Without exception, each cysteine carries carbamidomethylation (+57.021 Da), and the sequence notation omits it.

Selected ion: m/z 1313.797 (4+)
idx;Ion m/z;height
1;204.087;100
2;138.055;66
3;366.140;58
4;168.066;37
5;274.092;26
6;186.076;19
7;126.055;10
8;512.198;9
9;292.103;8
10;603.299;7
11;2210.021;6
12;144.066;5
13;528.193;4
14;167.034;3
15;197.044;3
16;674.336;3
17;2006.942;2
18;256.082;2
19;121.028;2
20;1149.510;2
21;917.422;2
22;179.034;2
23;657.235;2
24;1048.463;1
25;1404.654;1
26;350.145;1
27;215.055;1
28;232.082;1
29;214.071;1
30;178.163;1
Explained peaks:
138.055	oxonium HexNAc fragment
144.066	oxonium HexNAc fragment
168.066	oxonium HexNAc-2H2O
186.076	oxonium HexNAc-H2O
204.087	oxonium HexNAc
274.092	oxonium NeuAc-H2O
292.103	oxonium NeuAc
366.140	oxonium HexHexNAc
512.198	oxonium HexHexNAcFuc
528.193	oxonium Hex2HexNAc
603.299	y5
657.235	oxonium HexHexNAcNeuAc
674.336	y6
917.422	y8
1048.463	y9
1149.510	y10
1404.654	b13
2006.942	Y0
2210.021	Y1
Putative peptide: AVISMLNETMNEAPEETK carrying about 3244 Da of N-glycan of unsettled composition, taking the precursor as the M+1 isotope peak
Assignment confidence: probable, 90%
Precursor neutral mass: 5251.159 Da

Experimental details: Sample conditions: organism: Mus musculus; material: brain; treatment: untreated; extract: C18 desalting, MAX then HILIC glycopeptide enrichment. The enzyme used for digestion was trypsin. Setup: Orbitrap Fusion Lumos, HCD.